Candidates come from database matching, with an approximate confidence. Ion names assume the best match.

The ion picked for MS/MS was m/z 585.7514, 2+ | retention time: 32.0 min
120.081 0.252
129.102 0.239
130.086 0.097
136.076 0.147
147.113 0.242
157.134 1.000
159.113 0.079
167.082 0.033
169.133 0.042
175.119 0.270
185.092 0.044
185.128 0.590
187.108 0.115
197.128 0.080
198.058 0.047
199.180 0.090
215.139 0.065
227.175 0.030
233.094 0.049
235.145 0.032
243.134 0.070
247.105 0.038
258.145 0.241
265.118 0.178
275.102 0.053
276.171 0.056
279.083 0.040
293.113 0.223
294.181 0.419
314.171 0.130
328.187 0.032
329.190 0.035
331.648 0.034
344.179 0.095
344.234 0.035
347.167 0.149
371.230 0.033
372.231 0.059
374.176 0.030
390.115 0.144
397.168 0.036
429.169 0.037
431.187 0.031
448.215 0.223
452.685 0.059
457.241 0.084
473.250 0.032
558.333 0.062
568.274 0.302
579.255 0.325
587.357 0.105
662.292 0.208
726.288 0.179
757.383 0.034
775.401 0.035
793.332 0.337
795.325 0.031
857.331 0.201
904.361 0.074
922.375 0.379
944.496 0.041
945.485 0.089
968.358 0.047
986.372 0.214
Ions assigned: y1 (175.119), y3 (347.167), y4 (448.215), y5 (579.255), y6 (726.288), y7 (857.331), y7^2 (429.169), y8 (986.372), b2 (185.128), b3 (314.171), y4-17 (431.187), y6-64 (662.292), y7-64 (793.332), y7-64^2 (397.168), y8-64 (922.375), y8-18 (968.358), a2 (157.134), int(LEM) (374.176)
Suggested sequence: ALEMM[Oxidation]MTGDR
Assignment confidence: 0.98
Modifications: oxidation on M5
Precursor mass error: +0.3 ppm
Share of listed intensity explained: 50%
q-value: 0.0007
Observed mass: 1169.488 Da

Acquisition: Recorded for this sample: organism: Metallosphaera javensis and Candidatus Micrarchaeota ARM-1; material: whole cells; treatment: co-culture with symbiont ARM-1. Proteins were digested with trypsin. Fragmentation: HCD; instrument: Orbitrap Exploris 480.